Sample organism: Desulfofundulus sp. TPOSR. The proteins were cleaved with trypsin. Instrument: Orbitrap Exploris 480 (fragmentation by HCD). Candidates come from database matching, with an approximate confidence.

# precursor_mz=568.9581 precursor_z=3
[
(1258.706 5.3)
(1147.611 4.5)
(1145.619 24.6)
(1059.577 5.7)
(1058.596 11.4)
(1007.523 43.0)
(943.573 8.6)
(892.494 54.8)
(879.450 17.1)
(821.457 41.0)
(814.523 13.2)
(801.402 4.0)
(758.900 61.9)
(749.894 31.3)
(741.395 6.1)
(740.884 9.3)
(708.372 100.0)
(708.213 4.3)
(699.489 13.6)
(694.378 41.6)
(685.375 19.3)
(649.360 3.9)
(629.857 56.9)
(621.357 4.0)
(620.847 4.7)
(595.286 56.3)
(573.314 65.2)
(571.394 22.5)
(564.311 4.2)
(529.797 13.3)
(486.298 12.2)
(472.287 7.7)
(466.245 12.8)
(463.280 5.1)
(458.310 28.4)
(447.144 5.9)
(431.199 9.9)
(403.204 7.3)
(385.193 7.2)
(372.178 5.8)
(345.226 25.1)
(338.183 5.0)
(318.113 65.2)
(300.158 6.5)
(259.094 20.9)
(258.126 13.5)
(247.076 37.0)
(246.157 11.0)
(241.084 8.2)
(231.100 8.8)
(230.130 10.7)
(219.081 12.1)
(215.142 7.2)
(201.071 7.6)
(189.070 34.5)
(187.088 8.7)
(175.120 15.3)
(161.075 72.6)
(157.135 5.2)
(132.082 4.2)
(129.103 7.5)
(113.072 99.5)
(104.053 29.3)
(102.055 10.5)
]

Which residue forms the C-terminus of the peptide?
Residue: arginine (R).

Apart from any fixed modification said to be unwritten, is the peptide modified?
No, there is none to report.

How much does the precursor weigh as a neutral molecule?
1703.852 Da, where the mass equals 3 times (m/z − 1.00728).

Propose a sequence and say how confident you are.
{"GMEELSDEDKLIVAR": 0.99}

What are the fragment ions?
- E immonium, 102.055
- M immonium, 104.053
- a2, 161.075
- y1, 175.120
- b2, 189.070
- int. EE-CO, 231.100
- int. EE-H2O, 241.084
- y2, 246.157
- int. EE, 259.094
- b3, 318.113
- y3, 345.226
- int. EEL, 372.178
- y4, 458.310
- y8-H2O++, 463.280
- y8++, 472.287
- y9++, 529.797
- y10-H2O++, 564.311
- y5, 571.394
- y10++, 573.314
- y11-H2O++, 620.847
- y11++, 629.857
- y12-H2O++, 685.375
- y12++, 694.378
- y6, 699.489
- y13-H2O++, 749.894
- y13++, 758.900
- y7, 814.523
- y9, 1058.596
- y10, 1145.619
- y11, 1258.706